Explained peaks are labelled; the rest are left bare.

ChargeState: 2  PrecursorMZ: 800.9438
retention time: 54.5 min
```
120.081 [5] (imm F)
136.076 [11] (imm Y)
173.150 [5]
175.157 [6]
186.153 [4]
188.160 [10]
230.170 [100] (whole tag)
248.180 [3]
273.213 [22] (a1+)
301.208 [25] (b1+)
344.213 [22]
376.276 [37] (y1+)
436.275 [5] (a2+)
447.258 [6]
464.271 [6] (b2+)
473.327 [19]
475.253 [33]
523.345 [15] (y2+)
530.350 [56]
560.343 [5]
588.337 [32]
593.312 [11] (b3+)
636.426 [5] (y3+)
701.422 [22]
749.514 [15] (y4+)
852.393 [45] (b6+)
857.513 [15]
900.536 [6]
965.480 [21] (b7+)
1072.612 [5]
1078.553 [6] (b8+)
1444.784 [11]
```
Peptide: (tmt)-AYEGSDLIFK(tmt)
Match confidence: probable
Formula: C69[13C]8H119N13[15N]2O21 | Bonds covered: 7 of 9 | Protein: Serotransferrin (meltf, A0A8M3B3G9) | Position in protein: 656-665 | Measured neutral mass: 1599.873 Da
Another precursor seems to contribute: (tmt)-NMLLVGVDGPK(tmt), 2+, precursor 800.97. Ions: y2+ 473.327, b2+ 475.253, y3+ 530.350, b3+ 588.337, b4+ 701.422, b6+ 857.513, y7+ 900.536

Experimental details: Species of origin: Danio rerio. The sample: material: testis; time: 21 days exposure. Protease for the digest: trypsin. Instrument: Q Exactive.